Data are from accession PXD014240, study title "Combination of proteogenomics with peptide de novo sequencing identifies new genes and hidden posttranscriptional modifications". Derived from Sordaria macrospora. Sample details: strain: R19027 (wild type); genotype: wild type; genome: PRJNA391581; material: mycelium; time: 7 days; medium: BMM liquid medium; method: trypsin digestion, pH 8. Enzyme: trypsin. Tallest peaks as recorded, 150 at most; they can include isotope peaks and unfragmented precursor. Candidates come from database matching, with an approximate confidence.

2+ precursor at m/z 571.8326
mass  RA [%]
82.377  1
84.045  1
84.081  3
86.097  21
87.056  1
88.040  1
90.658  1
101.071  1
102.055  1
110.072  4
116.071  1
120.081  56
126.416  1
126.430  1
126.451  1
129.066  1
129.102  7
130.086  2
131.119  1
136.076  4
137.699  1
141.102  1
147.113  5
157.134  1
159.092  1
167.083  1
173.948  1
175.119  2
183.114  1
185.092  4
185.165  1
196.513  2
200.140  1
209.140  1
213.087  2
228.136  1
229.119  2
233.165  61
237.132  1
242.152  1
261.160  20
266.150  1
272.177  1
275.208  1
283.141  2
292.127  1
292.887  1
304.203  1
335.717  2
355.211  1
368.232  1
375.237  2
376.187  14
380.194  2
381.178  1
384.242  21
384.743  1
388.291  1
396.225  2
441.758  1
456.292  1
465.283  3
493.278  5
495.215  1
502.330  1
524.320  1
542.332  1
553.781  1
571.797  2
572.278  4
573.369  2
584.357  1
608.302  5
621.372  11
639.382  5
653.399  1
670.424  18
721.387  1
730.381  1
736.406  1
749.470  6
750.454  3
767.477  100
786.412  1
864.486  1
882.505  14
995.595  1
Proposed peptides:
#1 FLDPPANLKK | 90%
PTMs: none | Calculated mass: 1141.6495 Da | Precursor error: +1.0 ppm | Cleavages seen: 8 of 9 | Species: Sordaria macrospora | Neutral mass: 1141.651 Da | Stretches of unproven order: P5-A6
Fragment matches:
y7+: 767.48
a2+: 233.17
imm F: 120.08
y7++: 384.24
imm L/I: 86.10
b2+: 261.16
y6+: 670.42
y8+: 882.51
b3+: 376.19
internal PPANLK: 621.37
y1-H2O+: 129.10
y1+: 147.11
internal PPANL: 493.28
internal DP-CO: 185.09
imm K-NH3: 84.08
y7-NH3+: 750.45
internal PANL: 396.23
internal LD: 229.12
internal PPAN: 380.19
internal PAN: 283.14
y6++: 335.72
y1-NH3+: 130.09
internal DP: 213.09
internal PANLK: 524.32
internal NL-CO: 200.14
y8++: 441.76
y4+: 502.33
internal DPPA: 381.18
y8-H2O+: 864.49
y2+: 275.21
y6-NH3+: 653.40
y3+: 388.29
y9+: 995.60
imm D: 88.04
internal NL: 228.14
y7++ 13C: 384.74
internal PPA: 266.15
imm N: 87.06